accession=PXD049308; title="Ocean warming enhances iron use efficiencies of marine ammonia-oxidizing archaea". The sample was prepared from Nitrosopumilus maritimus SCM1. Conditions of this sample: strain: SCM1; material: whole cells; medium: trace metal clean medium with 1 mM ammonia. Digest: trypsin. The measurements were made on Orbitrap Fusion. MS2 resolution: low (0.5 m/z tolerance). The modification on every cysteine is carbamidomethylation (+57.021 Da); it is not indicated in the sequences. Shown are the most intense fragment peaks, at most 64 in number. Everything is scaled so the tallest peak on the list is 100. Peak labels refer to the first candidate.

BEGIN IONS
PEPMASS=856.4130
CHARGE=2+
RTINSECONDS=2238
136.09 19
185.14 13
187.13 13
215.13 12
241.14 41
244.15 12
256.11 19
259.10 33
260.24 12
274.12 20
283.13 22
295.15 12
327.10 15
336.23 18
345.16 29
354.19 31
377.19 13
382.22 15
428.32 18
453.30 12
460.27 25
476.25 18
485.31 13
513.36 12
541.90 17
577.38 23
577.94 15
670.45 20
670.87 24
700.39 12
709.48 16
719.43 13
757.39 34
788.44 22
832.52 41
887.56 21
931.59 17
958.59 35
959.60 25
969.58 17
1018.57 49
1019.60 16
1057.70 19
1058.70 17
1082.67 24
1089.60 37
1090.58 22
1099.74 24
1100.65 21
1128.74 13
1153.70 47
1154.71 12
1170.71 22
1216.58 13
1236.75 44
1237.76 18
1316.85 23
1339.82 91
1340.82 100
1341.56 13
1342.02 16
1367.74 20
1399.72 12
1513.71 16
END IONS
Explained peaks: y6 (719.43) | y7 +L (832.52) | y8 +V (931.59) | y9 +S (1018.57) | y10 +A (1089.60) | y11 +F (1236.75) | y12 +M (1367.74) | b3 +DSA (274.12) | b4 +A (345.16) | b5 +M (476.25) | y4-NH3 (460.27) | b2-H2O (185.14) | b3-H2O (256.11) | b4-H2O (327.10) | y9 iso1 (1019.60) | y10 iso1 (1090.58) | y11 iso1 (1237.76)
Peptide call: DSAAMFASVLNQQAMK
Probability: 0.99
Theoretical neutral mass: 1710.8069 Da | Precursor mass error: +2.6 ppm | Explained intensity: 28% | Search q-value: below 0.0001 | Protein match: Uncharacterized protein (Nmar_0752, A9A4F9) | Position in protein: 43-58 | Protein's organism: Nitrosopumilus maritimus | Measured neutral mass: 1710.811 Da